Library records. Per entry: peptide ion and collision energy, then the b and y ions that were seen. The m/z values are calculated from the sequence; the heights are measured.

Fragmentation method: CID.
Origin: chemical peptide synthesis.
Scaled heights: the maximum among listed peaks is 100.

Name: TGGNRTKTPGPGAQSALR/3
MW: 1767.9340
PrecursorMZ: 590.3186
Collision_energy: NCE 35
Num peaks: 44
175.119 2 y1+
216.098 1 b3+
287.669 1 y5++
288.203 1 y2+
294.148 1 b6++
323.188 1 y6++
330.141 1 b4+
351.698 1 y7++
358.196 2 b7++
359.240 2 y3+
400.225 68 y8++
408.720 21 b8++
428.735 13 y9++
446.272 10 y4+
457.246 2 b9++
477.262 100 y10++
485.757 10 b10++
486.242 10 b5+
527.786 12 y11++
534.283 1 b11++
562.794 2 b12++
574.331 13 y5+
598.313 1 b13++
642.357 1 y13++
645.368 11 y6+
662.342 2 b14++
702.389 17 y7+
705.858 1 b15++
715.385 41 b7+
720.408 1 y14++
741.376 4 b16++
777.429 1 y15++
797.918 4 b17++
799.442 40 y8+
805.940 4 y16++
816.432 27 b8+
834.450 2 y17++
856.464 19 y9+
913.485 1 b9+
953.516 23 y10+
970.506 9 b10+
1054.564 1 y11+
1124.581 1 b12+
1195.618 1 b13+

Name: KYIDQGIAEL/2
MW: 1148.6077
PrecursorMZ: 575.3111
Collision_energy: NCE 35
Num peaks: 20
261.145 13 y2+
292.166 3 b2+
332.182 29 y3+
353.182 1 b6++
405.250 36 b3+
409.724 3 b7++
445.243 14 b8++
445.266 14 y4+
502.287 18 y5+
509.764 100 b9++
520.277 18 b4+
630.346 15 y6+
648.335 16 b5+
705.357 4 b6+
745.373 30 y7+
818.441 88 b7+
858.457 3 y8+
889.478 60 b8+
1018.520 55 b9+
1021.520 1 y9+

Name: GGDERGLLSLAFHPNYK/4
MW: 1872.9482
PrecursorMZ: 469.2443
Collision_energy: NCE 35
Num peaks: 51
147.113 1 y1+
220.115 1 y5+++
230.077 5 b3+
258.114 1 b5++
261.140 1 y4++
269.138 1 y6+++
286.625 1 b6++
292.817 1 y7+++
310.176 1 y2+
329.669 30 y5++
330.512 4 y8+++
343.167 19 b7++
359.522 17 y9+++
397.217 32 y10+++
399.709 38 b8++
403.203 10 y6++
424.219 2 y3+
434.912 3 y11+++
438.722 29 y7++
443.225 6 b9++
451.902 5 b13+++
453.919 3 y12+++
484.253 1 b14+++
495.264 31 y8++
499.767 5 b10++
505.953 4 y13+++
515.221 4 b5+
521.272 7 y4+
522.267 2 b15+++
535.285 2 b11++
538.780 81 y9++
548.967 30 y14+++
572.242 2 b6+
576.622 1 b16+++
587.309 100 y15+++
595.322 40 y10++
606.316 5 y16+++
651.864 1 y11++
658.331 2 y5+
677.349 1 b13++
680.375 2 y12++
685.326 16 b7+
758.425 1 y13++
798.410 6 b8+
805.399 1 y6+
864.429 1 b16++
876.436 1 y7+
885.442 1 b9+
989.520 1 y8+
998.527 1 b10+
1069.564 1 b11+

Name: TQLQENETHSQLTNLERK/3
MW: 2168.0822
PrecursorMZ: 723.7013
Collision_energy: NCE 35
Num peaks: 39
230.114 9 b2+
273.174 1 y4++
303.214 1 y2+
330.195 1 y5++
343.198 5 b3+
380.719 1 y6++
432.257 1 y3+
437.261 1 y7++
471.256 3 b4+
501.291 1 y8++
541.249 1 b9++
545.341 2 y4+
600.299 3 b5+
613.336 4 y10++
648.794 2 b11++
659.383 5 y5+
705.336 6 b12++
714.342 16 b6+
728.381 1 y12++
755.860 1 b13++
760.431 3 y6+
785.403 12 y13++
812.882 1 b14++
843.384 1 b7+
849.924 27 y14++
869.424 2 b15++
873.515 2 y7+
913.953 32 y15++
933.945 1 b16++
944.432 2 b8+
970.495 100 y16++
1001.574 1 y8+
1034.525 1 y17++
1081.491 1 b9+
1088.606 1 y9+
1225.665 1 y10+
1296.582 1 b11+
1326.712 1 y11+
1409.666 1 b12+

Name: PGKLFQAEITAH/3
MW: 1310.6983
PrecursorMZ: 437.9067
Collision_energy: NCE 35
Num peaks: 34
142.092 1 b3++
155.081 4 b2+
156.077 62 y1+
164.584 1 y3++
221.126 2 y4++
227.114 19 y2+
272.168 4 b5++
283.176 12 b3+
285.648 2 y5++
321.166 4 y6++
328.162 41 y3+
336.197 14 b6++
371.716 23 b7++
385.196 5 y7++
396.261 9 b4+
441.246 7 y4+
458.730 4 y8++
492.779 14 b9++
515.272 4 y9++
543.303 20 b10++
543.329 20 b5+
570.288 74 y5+
578.822 36 b11++
579.319 20 y10++
607.830 100 y11++
641.325 85 y6+
671.388 15 b6+
742.425 11 b7+
769.384 3 y7+
871.467 7 b8+
916.452 3 y8+
984.551 1 b9+
1029.536 2 y9+
1085.599 1 b10+

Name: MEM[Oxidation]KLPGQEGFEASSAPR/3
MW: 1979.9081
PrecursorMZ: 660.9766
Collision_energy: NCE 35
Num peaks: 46
259.140 1 y5++
261.090 5 b2+
272.172 15 y2+
294.659 1 y6++
325.156 1 b5++
343.209 13 y3+
359.180 1 y7++
373.682 2 b6++
402.193 1 b7++
408.126 5 b3+
430.241 29 y4+
432.714 5 y8++
461.225 2 y9++
466.222 6 b8++
517.273 68 y5+
525.746 4 y10++
530.744 16 b9++
536.221 19 b4+
559.254 14 b10++
588.310 82 y6+
632.789 24 b11++
649.305 100 b5+
666.813 4 y13++
697.310 46 b12++
717.353 64 y7+
732.828 49 b13++
746.358 8 b6+
787.402 17 y15++
803.379 4 b7+
819.861 17 b15++
855.379 19 b16++
860.920 60 y16++
864.421 17 y8+
921.442 38 y9+
925.441 18 y17++
931.438 10 b8+
1050.485 11 y10+
1060.480 5 b9+
1117.502 5 b10+
1178.544 1 y11+
1235.565 3 y12+
1264.570 2 b11+
1332.618 1 y13+
1393.613 1 b12+
1464.650 1 b13+
1709.751 1 b16+

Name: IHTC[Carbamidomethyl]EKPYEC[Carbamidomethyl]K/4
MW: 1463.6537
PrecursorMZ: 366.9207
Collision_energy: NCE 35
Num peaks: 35
126.079 1 b2++
147.113 2 y1+
154.075 1 y2++
176.603 1 b3++
218.597 1 y3++
251.150 24 b2+
256.618 5 b4++
275.471 2 y6+++
300.128 1 y4++
307.143 47 y2+
318.485 1 y7+++
321.139 4 b5++
348.655 13 y5++
352.198 9 b3+
385.187 6 b6++
386.846 10 b9+++
405.511 45 y9+++
412.702 17 y6++
433.713 16 b7++
436.186 24 y3+
451.197 100 y10+++
477.223 21 y7++
512.229 4 b4+
515.245 67 b8++
557.239 7 y8++
579.766 4 b9++
599.249 2 y4+
607.763 1 y9++
641.271 5 b5+
676.292 1 y10++
696.302 5 y5+
769.366 1 b6+
824.397 1 y6+
866.419 1 b7+
953.440 1 y7+

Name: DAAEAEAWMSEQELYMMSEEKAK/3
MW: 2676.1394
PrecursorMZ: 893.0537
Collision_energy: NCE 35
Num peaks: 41
258.108 1 b3+
346.185 1 y6++
346.245 1 y3+
387.151 7 b4+
411.705 1 y7++
458.188 6 b5+
475.287 1 y4+
477.225 1 y8++
558.757 1 y9++
587.231 8 b6+
604.330 1 y5+
615.299 2 y10++
658.268 17 b7+
679.820 1 y11++
691.362 2 y6+
743.849 4 y12++
808.371 13 y13++
822.403 4 y7+
844.347 16 b8+
851.887 66 y14++
917.407 67 y15++
953.443 3 y8+
975.388 12 b9+
1010.447 100 y16++
1045.965 75 y17++
1062.420 2 b10+
1116.506 2 y9+
1191.462 1 b11+
1229.590 1 y10+
1230.506 1 b21++
1266.024 1 b22++
1281.563 1 y22++
1319.521 1 b12+
1358.633 1 y11+
1448.563 1 b13+
1486.692 1 y12+
1561.647 1 b14+
1615.734 1 y13+
1702.766 1 y14+
1724.711 1 b15+
1855.751 1 b16+

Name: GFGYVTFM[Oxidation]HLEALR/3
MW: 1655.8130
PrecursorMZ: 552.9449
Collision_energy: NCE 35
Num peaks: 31
175.119 2 y1+
180.124 1 y3++
205.097 32 b2+
244.645 1 y4++
262.119 23 b3+
288.203 2 y2+
301.187 1 y5++
359.240 6 y3+
369.716 7 y6++
425.182 41 b4+
488.283 15 y4+
516.768 29 y8++
524.250 47 b5+
528.734 4 b9++
567.292 100 y9++
585.276 9 b10++
616.826 4 y10++
625.298 11 b6+
649.797 4 b11++
698.358 54 y11++
738.426 5 y6+
741.858 1 b13++
772.366 4 b7+
885.461 1 y7+
919.402 1 b8+
1032.530 1 y8+
1056.461 1 b9+
1133.577 1 y9+
1169.545 1 b10+
1232.646 1 y10+
1298.587 1 b11+

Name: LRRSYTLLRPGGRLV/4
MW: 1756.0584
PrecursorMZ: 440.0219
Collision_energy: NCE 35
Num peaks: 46
171.780 1 b4+++
194.139 1 y3++
213.650 2 b3++
226.134 1 b5+++
231.170 1 y2+
251.161 1 y5++
252.161 1 y7+++
257.166 1 b4++
259.817 1 b6+++
270.192 1 b2+
299.687 4 y6++
327.550 1 y9+++
335.206 1 b8+++
338.698 1 b5++
361.233 1 y10+++
377.738 2 y7++
387.240 34 b9+++
387.271 34 y3+
389.222 3 b6++
415.587 100 y11+++
419.591 1 b10+++
434.280 2 y8++
444.293 1 y4+
444.598 1 y12+++
445.764 2 b7++
490.822 7 y9++
496.632 3 y13+++
501.314 2 y5+
502.306 3 b8++
509.639 1 b13+++
513.326 1 b4+
541.346 6 y10++
548.665 1 y14+++
580.357 2 b9++
598.367 9 y6+
622.877 3 y11++
657.394 1 b11++
666.393 2 y12++
676.389 1 b5+
685.904 1 b12++
744.444 1 y13++
754.468 1 y7+
777.437 1 b6+
822.494 1 y14++
890.521 1 b7+
1003.605 1 b8+

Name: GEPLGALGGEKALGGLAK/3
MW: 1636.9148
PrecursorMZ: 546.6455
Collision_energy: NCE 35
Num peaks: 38
166.121 1 y3++
187.071 8 b2+
218.150 1 y2+
223.142 1 y5++
279.684 1 y6++
284.124 1 b3+
315.203 1 y7++
331.234 1 y3+
379.250 1 y8++
388.255 1 y4+
397.208 3 b4+
445.277 3 y5+
454.230 1 b5+
472.282 1 y10++
500.793 9 y11++
505.269 2 b11++
525.267 6 b6+
540.788 9 b12++
557.335 3 y12++
558.361 2 y6+
592.854 2 y13++
597.330 3 b13++
621.364 17 y14++
625.841 1 b14++
629.398 2 y7+
638.351 2 b7+
654.351 1 b15++
677.906 4 y15++
695.372 1 b8+
726.433 100 y16++
746.412 1 b17++
752.394 1 b9+
757.493 1 y8+
881.436 1 b10+
886.536 1 y9+
1000.579 1 y11+
1009.531 1 b11+
1080.568 1 b12+